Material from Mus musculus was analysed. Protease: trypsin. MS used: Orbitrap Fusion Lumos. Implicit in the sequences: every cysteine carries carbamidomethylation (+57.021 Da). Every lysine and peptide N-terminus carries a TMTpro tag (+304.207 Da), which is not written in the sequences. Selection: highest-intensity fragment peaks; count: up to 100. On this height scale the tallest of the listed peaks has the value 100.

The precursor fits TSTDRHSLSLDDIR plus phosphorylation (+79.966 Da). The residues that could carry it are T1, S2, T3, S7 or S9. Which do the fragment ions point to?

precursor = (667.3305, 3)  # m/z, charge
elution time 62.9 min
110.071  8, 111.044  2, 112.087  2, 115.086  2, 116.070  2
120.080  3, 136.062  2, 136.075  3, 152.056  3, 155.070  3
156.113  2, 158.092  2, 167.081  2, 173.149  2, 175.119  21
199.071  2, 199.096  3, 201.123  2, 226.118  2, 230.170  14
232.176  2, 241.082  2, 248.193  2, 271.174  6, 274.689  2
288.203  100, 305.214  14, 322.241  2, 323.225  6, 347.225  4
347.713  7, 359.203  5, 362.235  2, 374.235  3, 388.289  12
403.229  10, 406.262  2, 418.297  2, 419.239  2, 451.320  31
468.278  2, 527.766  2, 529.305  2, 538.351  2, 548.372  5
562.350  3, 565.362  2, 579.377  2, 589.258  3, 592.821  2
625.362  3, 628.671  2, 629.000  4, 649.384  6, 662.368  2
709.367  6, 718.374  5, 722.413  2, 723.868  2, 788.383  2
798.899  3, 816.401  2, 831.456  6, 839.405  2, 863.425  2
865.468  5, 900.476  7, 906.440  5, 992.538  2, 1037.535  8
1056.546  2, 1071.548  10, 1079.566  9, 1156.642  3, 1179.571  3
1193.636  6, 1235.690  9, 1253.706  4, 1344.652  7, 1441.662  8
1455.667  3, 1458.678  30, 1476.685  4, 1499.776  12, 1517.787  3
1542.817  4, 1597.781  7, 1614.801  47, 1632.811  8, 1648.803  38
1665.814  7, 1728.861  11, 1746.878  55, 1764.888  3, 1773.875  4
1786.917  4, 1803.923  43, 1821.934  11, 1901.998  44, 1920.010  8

The observation of y6 at 718.374 and y7 at 831.456 is consistent with S7 and inconsistent with S9. The evidence from b4 at 709.367 and b5 at 865.468 fits S7 and not T3. Take b4 at 709.367 and b5 at 865.468: this evidence fits S7 and not S2. Assigned site S7: TSTDRHS(ph)LSLDDIR.

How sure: 0.99
Peak identities: immonium H = 110.071 | immonium R-NH3 = 112.087 | y1-NH3 = 158.092 | y1 = 175.119 | y2-NH3 = 271.174 | y2 = 288.203 | cleaved tag = 305.214 | y3 = 403.229 | b1 = 406.262 | b8-H3PO4²⁺ = 592.821 | b4 = 709.367 | y6 = 718.374 | y7 = 831.456 | b5 = 865.468 | y8-H3PO4 = 900.476 | y9-H3PO4 = 1037.535 | b7-H3PO4 = 1071.548 | y10-H3PO4 = 1193.636 | b11-H3PO4 = 1499.776 | b12-H3PO4 = 1614.801